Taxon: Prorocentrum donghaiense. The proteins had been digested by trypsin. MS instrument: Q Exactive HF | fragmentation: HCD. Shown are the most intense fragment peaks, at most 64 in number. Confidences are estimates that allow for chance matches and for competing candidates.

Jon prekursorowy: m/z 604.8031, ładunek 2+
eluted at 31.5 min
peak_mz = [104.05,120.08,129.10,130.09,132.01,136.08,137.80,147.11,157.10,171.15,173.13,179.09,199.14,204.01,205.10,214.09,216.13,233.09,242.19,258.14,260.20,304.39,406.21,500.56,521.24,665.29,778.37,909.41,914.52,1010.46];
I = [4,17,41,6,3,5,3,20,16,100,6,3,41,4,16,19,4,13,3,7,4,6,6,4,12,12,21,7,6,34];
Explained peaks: [(104.05, "immonium M"), (129.10, "y1-H2O"), (130.09, "y1-NH3"), (147.11, "y1"), (171.15, "a2"), (199.14, "b2"), (258.14, "y2-H2O"), (665.29, "y5"), (778.37, "y6"), (909.41, "y7"), (1010.46, "y8")]
Peptide: VVTMLQ(deam)EMEK (85%); alternatively anything else (15%)
Theoretical neutral mass: 1207.5828 Da | Intensity explained: 66% | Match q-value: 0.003 | Source protein: Uncharacterized protein (PCOR1329_LOCUS17239, A0ABN9R392) | Protein positions: 63-72 | Residues the ladder does not order: Q6-E9